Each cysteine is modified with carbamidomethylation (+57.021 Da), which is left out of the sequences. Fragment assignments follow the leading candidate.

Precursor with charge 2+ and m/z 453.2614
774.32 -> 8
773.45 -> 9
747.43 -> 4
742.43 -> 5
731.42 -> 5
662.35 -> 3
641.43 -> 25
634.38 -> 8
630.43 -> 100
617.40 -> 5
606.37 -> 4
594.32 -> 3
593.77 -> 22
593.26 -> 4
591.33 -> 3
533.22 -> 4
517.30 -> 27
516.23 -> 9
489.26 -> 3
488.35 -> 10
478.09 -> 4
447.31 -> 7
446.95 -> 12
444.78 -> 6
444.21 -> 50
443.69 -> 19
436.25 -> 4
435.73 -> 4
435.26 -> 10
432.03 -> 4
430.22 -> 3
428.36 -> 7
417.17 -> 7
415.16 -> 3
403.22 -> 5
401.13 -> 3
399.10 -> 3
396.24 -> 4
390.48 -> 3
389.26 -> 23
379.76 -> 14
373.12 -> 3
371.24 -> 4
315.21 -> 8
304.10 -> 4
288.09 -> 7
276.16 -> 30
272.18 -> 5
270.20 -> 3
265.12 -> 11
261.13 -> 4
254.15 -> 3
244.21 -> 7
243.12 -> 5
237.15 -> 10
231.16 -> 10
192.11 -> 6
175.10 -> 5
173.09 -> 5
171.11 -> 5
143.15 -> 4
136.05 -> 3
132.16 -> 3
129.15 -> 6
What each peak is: 175.10 = y1 +R; 304.10 = y2 +E; 403.22 = y3 +V; 517.30 = y4 +N; 630.43 = y5 +L; 379.76 = y6(2+) +K; 276.16 = b2 +FK; 389.26 = b3 +L; 731.42 = b6 +NVE; 371.24 = b3-18; 444.21 = precursor-18(2+)
Peptide: FKLNVER
Confidence in the match: confident, 99%
Modifications: none; Molecular formula: C41H68N12O11; Calculated mass: 904.5131 Da; Matched intensity: 44%; Backbone bonds with an ion: 6 of 6; Neutral mass: 904.508 Da; Order not shown by the fragments: none

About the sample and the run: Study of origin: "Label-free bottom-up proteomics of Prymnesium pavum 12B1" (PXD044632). Organism(s): Prymnesium parvum. The sample: strain: 12B1; material: lyophilized cell pellet; extract: tryptic peptides (urea/SDS lysate). The sample was digested using trypsin. MS/MS on Orbitrap Fusion, fragmentation by CID. MS2 resolution: low (0.5 m/z tolerance).